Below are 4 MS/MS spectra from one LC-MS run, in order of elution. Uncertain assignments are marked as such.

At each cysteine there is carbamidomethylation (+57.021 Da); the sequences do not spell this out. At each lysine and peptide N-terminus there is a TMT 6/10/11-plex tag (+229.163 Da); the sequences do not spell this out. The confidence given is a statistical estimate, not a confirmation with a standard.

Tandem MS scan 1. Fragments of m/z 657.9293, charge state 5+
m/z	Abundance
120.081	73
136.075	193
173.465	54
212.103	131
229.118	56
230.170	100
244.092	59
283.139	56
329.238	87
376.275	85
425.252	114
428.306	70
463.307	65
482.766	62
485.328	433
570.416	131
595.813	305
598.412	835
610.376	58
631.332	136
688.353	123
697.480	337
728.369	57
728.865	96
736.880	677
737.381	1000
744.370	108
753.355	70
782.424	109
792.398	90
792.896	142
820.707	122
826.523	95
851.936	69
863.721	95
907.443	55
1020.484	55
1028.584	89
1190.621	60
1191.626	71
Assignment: VVGIVESDYQDQTQPNAPEDETSKR plus a sodium ion in place of a proton (+21.982 Da), site not determined, 90%
Fragment ions: y11^2+i 737.381 | b4 598.412 | y11^2 736.880 | b3 485.328 | b5 697.480 | y8^2 595.813 | imm(Y) 136.075 | y12-17^2+i 792.896 | y9^2 631.332 | internal-PN 212.103 | a4 570.416 | y10^2 688.353 | y19^3 820.707 | y5^2 425.252 | whole tag 230.170 | y11-17^2+i 728.865 | y20^3 863.721 | b6 826.523 | y12-17^2 792.398 | b8 1028.584 | b1 329.238 | y8+i 1191.626 | y17^3 753.355 | b2 428.306 | y6^2 482.766 | y8 1190.621 | y11-17^2 728.369 | internal-PNA 283.139 | internal-VE 229.118

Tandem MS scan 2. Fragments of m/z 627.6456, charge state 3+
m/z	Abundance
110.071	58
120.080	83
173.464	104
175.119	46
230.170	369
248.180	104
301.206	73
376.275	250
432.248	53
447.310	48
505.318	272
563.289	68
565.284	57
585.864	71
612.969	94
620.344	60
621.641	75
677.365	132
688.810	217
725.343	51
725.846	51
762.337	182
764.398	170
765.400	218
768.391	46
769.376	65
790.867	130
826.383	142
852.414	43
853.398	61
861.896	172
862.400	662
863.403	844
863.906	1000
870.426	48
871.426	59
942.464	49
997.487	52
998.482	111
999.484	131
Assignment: no peptide assigned

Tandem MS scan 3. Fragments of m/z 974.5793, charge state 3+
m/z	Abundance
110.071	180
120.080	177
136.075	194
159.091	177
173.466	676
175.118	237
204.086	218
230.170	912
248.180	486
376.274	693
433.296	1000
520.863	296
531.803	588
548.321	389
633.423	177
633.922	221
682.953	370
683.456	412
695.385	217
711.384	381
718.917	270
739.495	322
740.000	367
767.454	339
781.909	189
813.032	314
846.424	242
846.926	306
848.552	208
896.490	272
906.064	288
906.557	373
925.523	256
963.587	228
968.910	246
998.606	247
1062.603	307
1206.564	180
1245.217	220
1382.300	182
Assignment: LVQIKPQVLFADNATLYN[+0.9840]GK as its M+1 isotope, 90%
Fragment ions: y2 433.296 | whole tag 230.170 | y1 376.274 | b4 683.456 | y3 548.321 | y4 711.384 | b12^2+i 906.557 | b8^2 682.953 | b9^2+i 740.000 | b9^2 739.495 | b10^2 813.032 | b5^2 520.863 | b12^2 906.064 | y6 925.523 | b14^2 998.606 | b7^2+i 633.922 | b11^2 848.552 | imm(Y) 136.075 | b7^2 633.423 | imm(F) 120.080

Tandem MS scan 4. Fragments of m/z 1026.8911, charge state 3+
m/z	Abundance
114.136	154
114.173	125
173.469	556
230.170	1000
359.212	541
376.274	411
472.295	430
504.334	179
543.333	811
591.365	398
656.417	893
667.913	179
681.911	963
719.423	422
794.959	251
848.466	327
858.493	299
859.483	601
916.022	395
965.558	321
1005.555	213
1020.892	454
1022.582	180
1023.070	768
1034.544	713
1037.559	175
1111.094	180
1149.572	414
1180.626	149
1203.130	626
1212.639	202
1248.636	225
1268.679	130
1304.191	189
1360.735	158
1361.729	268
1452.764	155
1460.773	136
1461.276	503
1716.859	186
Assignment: EIALW[+15.9949]FKPEELVDWEQSQK, 90%
Fragment ions: whole tag 230.170 | b7^2 681.911 | b4 656.417 | b3 543.333 | b13^2 1023.070 | y6 1034.544 | y15-18^2 1203.130 | b10^2 859.483 | b1 359.212 | parent-18^3 1020.892 | b2 472.295 | y4 719.423 | y7 1149.572 | y1 376.274 | y3 591.365 | b11^2 916.022 | y5 848.466 | b12^2 965.558 | b5 858.493 | y9 1361.729 | b9^2 794.959 | y8 1248.636 | b6 1005.555 | y17^2 1304.191 | y12 1716.859 | y14^2 1111.094 | y2 504.334 | y13^2 1037.559 | y18^2 1360.735 | b15^2 1180.626 | y16^2 1268.679

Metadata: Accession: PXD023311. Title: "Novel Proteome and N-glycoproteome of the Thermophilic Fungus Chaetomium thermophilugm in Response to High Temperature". The sample was taken from Thermochaetoides thermophila. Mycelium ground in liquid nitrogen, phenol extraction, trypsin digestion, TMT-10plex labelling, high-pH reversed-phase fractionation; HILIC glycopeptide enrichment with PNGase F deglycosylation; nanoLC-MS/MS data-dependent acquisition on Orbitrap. Sample conditions: strain: CGMCC 3.17990; material: mycelium; medium: CCM medium; time: 3 days growth; temperature: 30, 50 and 55 °C mixed in one TMT set; fraction: 3. The peptides result from digestion with trypsin. The mass spectrometer used was Q Exactive Plus, with HCD as the fragmentation method.